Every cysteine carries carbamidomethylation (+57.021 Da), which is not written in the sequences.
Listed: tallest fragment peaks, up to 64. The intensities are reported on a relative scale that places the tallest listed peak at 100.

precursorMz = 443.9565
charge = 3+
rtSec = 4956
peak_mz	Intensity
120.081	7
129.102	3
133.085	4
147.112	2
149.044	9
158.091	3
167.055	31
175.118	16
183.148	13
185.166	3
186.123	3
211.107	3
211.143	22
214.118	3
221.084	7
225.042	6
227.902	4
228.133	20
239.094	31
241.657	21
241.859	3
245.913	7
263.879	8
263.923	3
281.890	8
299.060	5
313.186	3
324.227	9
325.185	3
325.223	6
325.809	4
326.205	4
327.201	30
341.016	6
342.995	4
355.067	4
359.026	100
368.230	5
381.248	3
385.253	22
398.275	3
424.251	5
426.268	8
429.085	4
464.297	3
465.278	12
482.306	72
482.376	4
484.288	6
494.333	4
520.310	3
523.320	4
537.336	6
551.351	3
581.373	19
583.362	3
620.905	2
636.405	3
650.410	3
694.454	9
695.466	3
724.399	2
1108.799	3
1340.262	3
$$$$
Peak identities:
y(1) +R: 175.12
y(3) +PL: 385.25
y(4) +P: 482.31
y(4)²⁺: 241.66
y(5) +V: 581.37
y(6) +I: 694.45
b(2) +LN: 228.13
b(3) +V: 327.20
b(4) +V: 426.27
b(5) +P: 523.32
b(6) +I: 636.41
y(1)-NH3: 158.09
y(3)-NH3: 368.23
y(4)-H2O: 464.30
y(4)-NH3: 465.28
b(2)-NH3: 211.11
a(4): 398.28
internal NVV: 313.19
internal PII: 324.23
Leading candidate: LNVVPIIVPPLR
Confidence in the match: 99%
Modified residues: none
Formula: C64H112N16O14
Calculated mass: 1328.8544 Da
Error: -5.0 ppm
Intensity explained: 42%
Backbone bonds with an ion: 9 of 11
Source protein: Nitrogen assimilation regulatory protein NtrX (ntrX, A0A0K2G9K9)
Protein positions: 301-312
Order not fixed by the main ion series: L1-N2, P10-L11

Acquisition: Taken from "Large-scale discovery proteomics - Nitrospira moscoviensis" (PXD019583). The sample was taken from Nitrospira moscoviensis. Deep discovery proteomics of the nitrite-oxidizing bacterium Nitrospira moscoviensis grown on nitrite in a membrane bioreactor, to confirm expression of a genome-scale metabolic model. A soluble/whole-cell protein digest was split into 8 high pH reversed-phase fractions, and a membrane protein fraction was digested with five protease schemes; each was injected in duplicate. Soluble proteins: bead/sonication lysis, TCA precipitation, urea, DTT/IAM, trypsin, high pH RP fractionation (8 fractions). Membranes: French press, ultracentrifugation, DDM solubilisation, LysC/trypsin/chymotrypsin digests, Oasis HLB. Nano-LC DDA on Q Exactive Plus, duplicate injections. Sample conditions: run type: fraction series; strain: M-1; genome: NZ_CP011801.1; material: cells; medium: NOB mineral salts medium with nitrite; setting: membrane bioreactor, steady state; extract: soluble protein fraction, high pH reversed-phase fractionated; fraction: high pH fraction 8. enzyme=trypsin.